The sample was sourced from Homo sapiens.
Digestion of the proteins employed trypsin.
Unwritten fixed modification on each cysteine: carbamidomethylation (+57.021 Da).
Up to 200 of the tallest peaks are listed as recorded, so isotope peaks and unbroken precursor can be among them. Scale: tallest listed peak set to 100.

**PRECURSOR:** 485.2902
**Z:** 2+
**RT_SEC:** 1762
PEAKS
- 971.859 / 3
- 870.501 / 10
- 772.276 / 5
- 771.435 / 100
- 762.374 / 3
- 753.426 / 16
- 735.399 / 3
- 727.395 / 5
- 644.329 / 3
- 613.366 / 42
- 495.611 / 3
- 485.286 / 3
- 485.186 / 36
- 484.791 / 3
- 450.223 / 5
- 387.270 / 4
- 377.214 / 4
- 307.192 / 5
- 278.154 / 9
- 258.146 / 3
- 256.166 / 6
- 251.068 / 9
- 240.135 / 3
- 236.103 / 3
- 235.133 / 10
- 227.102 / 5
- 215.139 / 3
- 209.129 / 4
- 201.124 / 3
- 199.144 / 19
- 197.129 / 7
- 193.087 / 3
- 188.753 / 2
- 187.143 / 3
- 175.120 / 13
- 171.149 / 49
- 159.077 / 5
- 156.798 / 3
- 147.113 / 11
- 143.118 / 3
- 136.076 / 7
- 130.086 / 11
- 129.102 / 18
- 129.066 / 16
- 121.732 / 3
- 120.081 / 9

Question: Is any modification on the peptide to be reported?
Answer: No, nothing to report.

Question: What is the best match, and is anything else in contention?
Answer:
1. VVGTPEVLR 99%

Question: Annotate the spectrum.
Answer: y(1) at 175.120 | y(3) at 387.270 | y(5) at 613.366 | y(5)²⁺ at 307.192 | y(7) at 771.435 | y(8) at 870.501 | b(2) at 199.144 | b(3) at 256.166 | y(7)-H2O at 753.426 | y(7)-H2O²⁺ at 377.214 | a(2) at 171.149 | precursor²⁺ at 485.286 | internal GT at 159.077 | internal PE at 227.102 | internal VGT-H2O at 240.135 | internal VGT at 258.146

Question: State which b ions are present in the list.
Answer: b2 and b3.

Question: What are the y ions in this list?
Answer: y1, y3, y5, y7 and y8.

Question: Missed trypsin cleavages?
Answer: Missed cleavages: none.